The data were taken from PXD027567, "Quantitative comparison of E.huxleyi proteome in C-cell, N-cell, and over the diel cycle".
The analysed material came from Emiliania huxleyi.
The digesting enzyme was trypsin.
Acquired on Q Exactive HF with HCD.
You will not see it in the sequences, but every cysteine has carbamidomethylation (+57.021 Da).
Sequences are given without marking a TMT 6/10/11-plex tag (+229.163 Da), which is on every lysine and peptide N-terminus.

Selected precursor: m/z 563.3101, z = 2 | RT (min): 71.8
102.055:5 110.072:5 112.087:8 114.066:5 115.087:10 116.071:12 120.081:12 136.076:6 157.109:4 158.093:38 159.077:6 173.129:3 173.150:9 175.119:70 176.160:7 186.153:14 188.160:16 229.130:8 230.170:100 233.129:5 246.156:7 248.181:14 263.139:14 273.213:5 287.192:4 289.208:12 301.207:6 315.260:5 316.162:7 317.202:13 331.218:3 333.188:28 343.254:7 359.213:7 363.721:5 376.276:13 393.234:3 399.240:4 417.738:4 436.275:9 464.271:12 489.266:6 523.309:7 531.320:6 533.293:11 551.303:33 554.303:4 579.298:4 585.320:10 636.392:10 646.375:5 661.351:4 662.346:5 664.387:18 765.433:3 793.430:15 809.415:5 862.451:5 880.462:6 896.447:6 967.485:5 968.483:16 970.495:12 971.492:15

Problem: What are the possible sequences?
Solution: SFSLESAR - 0.99

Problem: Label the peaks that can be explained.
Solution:
y1	175.119
y2	246.156
y3	333.188
y6	662.346
y7	809.415
b1	317.202
b2	464.271
b3	551.303
b4	664.387
b5	793.430
b6	880.462
y1-18	157.109
y1-17	158.093
y2-17	229.130
y3-17	316.162
b3-18	533.293
b4-18	646.375
b6-18	862.451
a1	289.208
a2	436.275
a3	523.309
a4	636.392
a5	765.433
p-18(2+)	554.303
int(SA)	159.077
E immonium	102.055
R-17 immonium	112.087
F immonium	120.081
tag ion	230.170

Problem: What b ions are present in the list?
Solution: b1, b2, b3, b4, b5 and b6.

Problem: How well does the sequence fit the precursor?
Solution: Theory gives m/z 563.3087; the error is then +2.5 ppm.